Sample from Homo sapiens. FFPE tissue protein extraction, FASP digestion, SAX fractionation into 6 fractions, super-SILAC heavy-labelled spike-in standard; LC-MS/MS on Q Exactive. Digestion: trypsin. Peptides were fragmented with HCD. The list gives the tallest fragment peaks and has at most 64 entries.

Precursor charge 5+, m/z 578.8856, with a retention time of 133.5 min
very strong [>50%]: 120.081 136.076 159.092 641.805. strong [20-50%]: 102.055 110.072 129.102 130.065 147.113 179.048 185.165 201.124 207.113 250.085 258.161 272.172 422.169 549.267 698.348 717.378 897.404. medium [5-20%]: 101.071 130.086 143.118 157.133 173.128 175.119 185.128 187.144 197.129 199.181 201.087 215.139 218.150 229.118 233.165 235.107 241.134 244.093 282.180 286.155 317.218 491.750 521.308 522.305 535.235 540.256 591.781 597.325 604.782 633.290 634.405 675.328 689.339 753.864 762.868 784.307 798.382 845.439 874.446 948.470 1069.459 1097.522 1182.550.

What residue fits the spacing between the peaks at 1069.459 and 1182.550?
For a gap of 113.091, the match is leucine or isoleucine (L/I), with residue mass 113.084.

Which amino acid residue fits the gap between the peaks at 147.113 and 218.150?
The gap is 71.037, which matches alanine (A), residue mass 71.037.

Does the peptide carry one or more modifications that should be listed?
Yes - carbamidomethylation on C8 and deamidation on N17.

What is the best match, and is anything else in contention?
WVGGQHPC[Carbamidomethyl]FIIAEIGQN[Deamidated]HQGDLDVAK
Conf.: 95%

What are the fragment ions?
147.113 (y1+), 218.150 (y2+), 317.218 (y3+), 717.378 (y7+), 845.439 (y8+), 491.750 (y9++), 1097.522 (y10+), 549.267 (y10++), 641.805 (y12++), 698.348 (y13++), 762.868 (y14++), 798.382 (y15++), 286.155 (b2+), 1069.459 (b9+), 535.235 (b9++), 1182.550 (b10+), 591.781 (b10++), 129.102 (y1-H2O+), 130.086 (y1-NH3+), 201.124 (y2-NH3+), 540.256 (y10-H2O++), 604.782 (y11-NH3++), 633.290 (y12-NH3++), 689.339 (y13-H2O++), 753.864 (y14-H2O++), 675.328 (b12-NH3++), 258.161 (a2+), 157.133 (int(IA-CO)), 185.128 (int(IA)), 201.087 (int(AE)), 229.118 (int(DL)), 244.093 (int(QN[Deamidated])), 101.071 (Imm-Q), 102.055 (Imm-E), 110.072 (Imm-H), 120.081 (Imm-F), 159.092 (Imm-W)

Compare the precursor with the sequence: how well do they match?
The theoretical value, m/z 578.8846, yields a relative error of +1.7 ppm.

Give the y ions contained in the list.
y1, y2, y3, y7, y8, y9, y10, y12, y13, y14 and y15.

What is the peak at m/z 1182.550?
m/z 1182.550 is assigned as b10+, that is, the first 10 residues (WVGGQHPCFI), charge 1+.

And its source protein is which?
N-acetylneuraminate-9-phosphate synthase (NANS, Q9NR45), residues 12 to 37.